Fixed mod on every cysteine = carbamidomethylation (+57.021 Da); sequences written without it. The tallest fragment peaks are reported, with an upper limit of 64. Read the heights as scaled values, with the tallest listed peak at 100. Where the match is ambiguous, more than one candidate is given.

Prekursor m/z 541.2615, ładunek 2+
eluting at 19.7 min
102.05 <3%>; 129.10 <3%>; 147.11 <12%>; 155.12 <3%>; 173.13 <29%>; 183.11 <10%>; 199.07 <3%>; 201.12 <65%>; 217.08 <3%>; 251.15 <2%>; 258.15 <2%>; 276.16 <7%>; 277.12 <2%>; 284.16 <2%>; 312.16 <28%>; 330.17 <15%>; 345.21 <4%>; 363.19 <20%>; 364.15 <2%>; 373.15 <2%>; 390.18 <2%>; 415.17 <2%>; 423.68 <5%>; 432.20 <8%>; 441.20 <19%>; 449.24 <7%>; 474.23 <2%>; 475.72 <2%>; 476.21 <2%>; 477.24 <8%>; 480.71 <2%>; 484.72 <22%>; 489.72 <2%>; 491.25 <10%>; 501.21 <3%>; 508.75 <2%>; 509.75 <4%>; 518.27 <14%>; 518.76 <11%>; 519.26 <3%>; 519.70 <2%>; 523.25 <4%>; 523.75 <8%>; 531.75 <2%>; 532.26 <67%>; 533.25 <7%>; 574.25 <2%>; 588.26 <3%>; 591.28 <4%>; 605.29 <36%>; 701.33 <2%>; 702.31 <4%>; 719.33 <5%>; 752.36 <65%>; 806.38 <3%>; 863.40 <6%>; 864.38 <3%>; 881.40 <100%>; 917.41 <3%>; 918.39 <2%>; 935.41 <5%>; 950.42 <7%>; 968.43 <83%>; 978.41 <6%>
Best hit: LSEFNQSEK
How sure: 0.99
Mods: none
Chemical formula: C46H72N12O18
Error: -0.3 ppm
Explained intensity: 87%
Bonds covered: 8 of 8
Observed mass: 1080.508 Da
Order taken from the database: none
Ion assignments:
102.05 → immonium E
129.10 → y1-H2O
147.11 → y1
173.13 → a2
183.11 → b2-H2O
199.07 → SE-H2O internal
201.12 → b2
217.08 → SE internal
258.15 → y2-H2O
276.16 → y2
277.12 → EF internal
312.16 → b3-H2O
330.17 → b3
363.19 → y3
364.15 → SEF internal
390.18 → FNQ internal
432.20 → y7-H2O++
441.20 → y7++
449.24 → a4
475.72 → y8-H2O++
476.21 → y8-NH3++
477.24 → b4
484.72 → y8++
491.25 → y4
532.26 → p-H2O++
574.25 → b5-NH3
591.28 → b5
605.29 → y5
701.33 → b6-H2O
702.31 → b6-NH3
719.33 → b6
752.36 → y6
863.40 → y7-H2O
864.38 → y7-NH3
881.40 → y7
918.39 → b8-NH3
935.41 → b8
950.42 → y8-H2O
968.43 → y8

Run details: Sample conditions: run type: standard. Frag. method: HCD. Sample: chemically synthesised peptides.